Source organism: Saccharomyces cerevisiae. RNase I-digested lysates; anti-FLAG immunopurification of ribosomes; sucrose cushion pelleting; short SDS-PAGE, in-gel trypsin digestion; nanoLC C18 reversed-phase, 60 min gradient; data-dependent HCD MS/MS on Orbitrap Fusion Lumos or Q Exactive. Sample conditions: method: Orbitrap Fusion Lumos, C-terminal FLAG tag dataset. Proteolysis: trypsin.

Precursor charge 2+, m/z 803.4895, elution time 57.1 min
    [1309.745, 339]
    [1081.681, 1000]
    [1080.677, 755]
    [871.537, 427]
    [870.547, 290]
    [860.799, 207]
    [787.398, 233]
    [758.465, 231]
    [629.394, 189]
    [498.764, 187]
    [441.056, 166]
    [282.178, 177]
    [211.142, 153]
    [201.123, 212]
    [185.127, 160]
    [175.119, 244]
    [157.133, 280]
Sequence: ALLNNPLIQDIIIR
Est. probability: 90%
PTMs: none
Molecular formula: C73H128N20O20
Calculated monoisotopic mass: 1604.9614 Da
Error: +1.9 ppm
Explained intensity: 56%
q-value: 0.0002
Source protein: Helicase SEN1 (SEN1, Q00416)
Location: 511-524
Fragment ions:
157.133: a(2)
175.119: y(1)
185.127: b(2)
629.394: y(5)
870.547: y(7)
1080.677: y(9)
1081.681: y(9) iso1